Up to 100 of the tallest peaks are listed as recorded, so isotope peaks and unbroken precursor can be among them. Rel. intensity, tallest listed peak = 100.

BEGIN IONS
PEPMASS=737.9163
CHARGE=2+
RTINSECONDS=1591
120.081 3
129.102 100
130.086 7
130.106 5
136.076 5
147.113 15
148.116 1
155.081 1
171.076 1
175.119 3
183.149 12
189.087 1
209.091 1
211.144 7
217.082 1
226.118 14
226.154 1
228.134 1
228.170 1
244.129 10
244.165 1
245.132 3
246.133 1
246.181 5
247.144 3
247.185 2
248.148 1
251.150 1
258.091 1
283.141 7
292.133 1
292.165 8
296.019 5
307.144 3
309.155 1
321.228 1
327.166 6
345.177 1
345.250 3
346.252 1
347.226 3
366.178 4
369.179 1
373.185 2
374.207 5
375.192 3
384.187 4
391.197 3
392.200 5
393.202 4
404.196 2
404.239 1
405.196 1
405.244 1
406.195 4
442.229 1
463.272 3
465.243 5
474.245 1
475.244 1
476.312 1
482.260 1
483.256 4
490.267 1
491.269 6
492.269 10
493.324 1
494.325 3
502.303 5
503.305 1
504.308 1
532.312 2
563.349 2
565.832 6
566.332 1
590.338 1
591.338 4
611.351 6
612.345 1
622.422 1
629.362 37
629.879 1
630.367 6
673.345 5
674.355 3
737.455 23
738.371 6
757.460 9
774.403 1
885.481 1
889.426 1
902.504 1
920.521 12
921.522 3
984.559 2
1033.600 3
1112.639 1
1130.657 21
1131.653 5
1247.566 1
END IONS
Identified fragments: y1 147.113, y2 246.181, y3 347.226, y5 532.312, y6 629.362, y7 757.460, y8 920.521, y9 1033.600, y10 1130.657, y10²⁺ 565.832, y11²⁺ 629.879, b2 217.082, b3 345.177, b4 442.229, y1-H2O 129.102, y1-NH3 130.086, y2-H2O 228.170, y6-H2O 611.351, y8-H2O 902.504, y10-H2O 1112.639, b3-H2O 327.166, a2 189.087, internal PGQ 283.141, internal PIY 374.207, internal PGQT 384.187, internal PGQTV 483.256, internal KPIY 502.303, immonium Y 136.076, y1-H2O isotope 130.106, y1 isotope 148.116, internal KPIY isotope 503.305, y10²⁺ isotope 566.332, y6 isotope 630.367, y8 isotope 921.522, y10 isotope 1131.653
Top hit: TDKPIYKPGQTVK [0.99]
Chemical formula: C67H111N17O20
Calculated monoisotopic mass: 1473.8191 Da
Precursor mass error: -0.7 ppm
Share of listed intensity explained: 58%
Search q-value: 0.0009
Neutral mass: 1473.818 Da
Peptide ends: one end was not made by the enzyme
Order not fixed by the main ion series: T1-D2, G9-Q10

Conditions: Digestion enzyme: trypsin. For these measurements the instrument was Q Exactive.